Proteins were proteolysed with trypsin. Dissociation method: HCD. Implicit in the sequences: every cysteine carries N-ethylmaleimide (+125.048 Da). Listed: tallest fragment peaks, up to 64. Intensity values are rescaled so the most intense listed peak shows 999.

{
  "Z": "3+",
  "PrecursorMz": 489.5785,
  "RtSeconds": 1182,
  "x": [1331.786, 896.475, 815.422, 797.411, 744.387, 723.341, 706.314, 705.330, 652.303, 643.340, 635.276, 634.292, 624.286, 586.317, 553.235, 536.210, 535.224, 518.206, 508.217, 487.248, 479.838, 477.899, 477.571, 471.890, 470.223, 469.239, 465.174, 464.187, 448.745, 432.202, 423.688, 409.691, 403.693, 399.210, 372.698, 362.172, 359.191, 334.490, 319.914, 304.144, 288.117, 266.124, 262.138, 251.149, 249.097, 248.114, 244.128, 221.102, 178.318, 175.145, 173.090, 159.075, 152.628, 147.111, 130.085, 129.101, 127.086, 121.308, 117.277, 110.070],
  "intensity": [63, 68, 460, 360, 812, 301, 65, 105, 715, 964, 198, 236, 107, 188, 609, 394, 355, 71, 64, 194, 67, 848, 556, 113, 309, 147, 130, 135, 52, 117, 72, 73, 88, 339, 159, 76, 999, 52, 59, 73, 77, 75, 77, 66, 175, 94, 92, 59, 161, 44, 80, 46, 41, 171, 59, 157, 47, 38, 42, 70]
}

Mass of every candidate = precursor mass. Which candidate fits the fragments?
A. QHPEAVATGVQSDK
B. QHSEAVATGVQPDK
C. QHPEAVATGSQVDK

QHSEAVATGVQPDK, choice B.

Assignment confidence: confident
Peak annotations:
359.191: y3
643.340: y6
744.387: y7
652.303: b6
553.235: b5
815.422: y8
536.210: b5-NH3
797.411: y8-H2O
535.224: b5-H2O
399.210: y8-H2O++
470.223: y4-NH3
723.341: b7
634.292: b6-H2O
635.276: b6-NH3
487.248: y4
586.317: y5
249.097: b2-NH3
147.111: y1
372.698: y7++
129.101: y1-H2O
469.239: y4-H2O
464.187: b4-H2O
465.174: b4-NH3
432.202: b9-H2O++
705.330: b7-H2O
248.114: b2-H2O
244.128: y4++
403.693: b8-H2O++
173.090: int. AT
288.117: int. SEA
262.138: y2
362.172: b7++
266.124: b2
110.070: immonium H
896.475: y9-H2O
706.314: b7-NH3
130.085: y1-NH3
448.745: y9-H2O++
159.075: int. TG